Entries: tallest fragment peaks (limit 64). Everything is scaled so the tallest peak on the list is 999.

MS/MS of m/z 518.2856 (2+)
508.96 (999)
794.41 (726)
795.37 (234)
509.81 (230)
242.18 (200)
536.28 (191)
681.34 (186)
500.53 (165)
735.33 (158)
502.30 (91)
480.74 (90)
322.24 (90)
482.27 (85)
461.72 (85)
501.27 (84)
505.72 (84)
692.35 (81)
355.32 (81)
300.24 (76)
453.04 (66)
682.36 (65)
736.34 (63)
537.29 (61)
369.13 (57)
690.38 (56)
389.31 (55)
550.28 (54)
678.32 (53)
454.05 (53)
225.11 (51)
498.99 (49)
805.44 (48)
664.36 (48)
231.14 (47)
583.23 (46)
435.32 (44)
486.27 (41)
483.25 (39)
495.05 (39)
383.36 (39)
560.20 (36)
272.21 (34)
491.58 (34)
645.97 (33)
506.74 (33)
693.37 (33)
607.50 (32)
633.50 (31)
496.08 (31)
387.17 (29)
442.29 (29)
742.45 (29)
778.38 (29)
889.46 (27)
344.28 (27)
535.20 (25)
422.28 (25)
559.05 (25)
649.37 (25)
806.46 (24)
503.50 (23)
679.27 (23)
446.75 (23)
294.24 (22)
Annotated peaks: 508.96 (p-H2O++); 794.41 (y6); 795.37 (y6 isotope); 242.18 (b2); 681.34 (y5); 461.72 (y7++); 355.32 (b3); 682.36 (y5 isotope); 550.28 (y4); 225.11 (b2-NH3); 664.36 (y5-NH3); 486.27 (b4); 742.45 (b6); 889.46 (b7); 422.28 (y3); 294.24 (y2)
Best match: IQLMQQFK
Confidence in the match: 99%
Molecular formula: C47H78N12O12S
Precursor error: -1.6 ppm
Intensity explained: 50%
Cleavages seen: 7 of 7
Precursor neutral mass: 1034.557 Da
Order taken from the database: none

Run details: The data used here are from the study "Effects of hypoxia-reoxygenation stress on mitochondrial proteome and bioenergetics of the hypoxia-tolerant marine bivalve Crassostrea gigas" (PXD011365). The sample was prepared from Magallana gigas. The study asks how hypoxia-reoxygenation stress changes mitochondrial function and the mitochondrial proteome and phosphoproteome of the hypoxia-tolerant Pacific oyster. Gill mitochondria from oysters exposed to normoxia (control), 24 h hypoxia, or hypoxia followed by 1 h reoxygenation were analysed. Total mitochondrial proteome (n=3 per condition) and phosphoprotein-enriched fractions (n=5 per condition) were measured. Conditions of this sample: material: gill mitochondria; extract: phosphoprotein-enriched mitochondrial proteins. Proteolytic enzyme: trypsin. Fragment tolerance: 0.5 m/z.